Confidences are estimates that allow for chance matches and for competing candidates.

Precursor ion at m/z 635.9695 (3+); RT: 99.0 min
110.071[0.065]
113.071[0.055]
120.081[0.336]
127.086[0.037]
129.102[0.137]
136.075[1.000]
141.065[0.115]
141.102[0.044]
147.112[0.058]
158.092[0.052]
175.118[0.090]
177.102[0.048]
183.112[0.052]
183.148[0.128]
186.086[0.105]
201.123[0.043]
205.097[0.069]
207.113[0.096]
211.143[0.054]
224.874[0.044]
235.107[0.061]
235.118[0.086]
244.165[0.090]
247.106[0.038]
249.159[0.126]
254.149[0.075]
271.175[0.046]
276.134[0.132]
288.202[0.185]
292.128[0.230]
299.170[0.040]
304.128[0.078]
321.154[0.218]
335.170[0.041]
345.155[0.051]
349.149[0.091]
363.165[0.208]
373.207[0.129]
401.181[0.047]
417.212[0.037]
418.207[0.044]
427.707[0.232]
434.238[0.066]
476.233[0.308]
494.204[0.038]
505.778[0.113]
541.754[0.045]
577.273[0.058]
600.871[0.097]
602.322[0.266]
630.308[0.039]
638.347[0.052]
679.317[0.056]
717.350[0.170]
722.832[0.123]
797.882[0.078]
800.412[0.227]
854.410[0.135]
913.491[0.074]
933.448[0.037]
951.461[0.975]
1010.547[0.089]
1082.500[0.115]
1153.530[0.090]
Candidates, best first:
  GGAYLSGFAMPHDGAGEIR: confident, 99%
Mods: none
Explained intensity: 71%
Cleavages seen: 12 of 18
Observed mass: 1904.887 Da
Assigned peaks:
175.12	y1
288.20	y2
602.32	y6
717.35	y7
854.41	y8
427.71	y8(2+)
951.46	y9
476.23	y9(2+)
1082.50	y10
541.75	y10(2+)
1153.53	y11
577.27	y11(2+)
679.32	y13(2+)
722.83	y14(2+)
186.09	b3
349.15	b4
271.18	y2-NH3
933.45	y9-H2O
158.09	a3
321.15	a4
177.10	int GF-CO
183.11	int LS-H2O
201.12	int LS
205.10	int GF
207.11	int AY-CO
235.11	int AY
235.12	int PH
276.13	int GFA
292.13	int GAY
363.17	int SGFA
110.07	imm. H
120.08	imm. F
136.08	imm. Y

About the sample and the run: Conditions of this sample: organism: Arabidopsis thaliana; strain: Col-0; material: purified chloroplasts from rosette leaves; time: about 9 weeks after sowing; medium: potting mix, short day (10 h light); extract: PreOmics iST lysis, S-trap tryptic digest. The protease here was trypsin. Peptides were fragmented with HCD and the spectra were recorded on Q Exactive HF.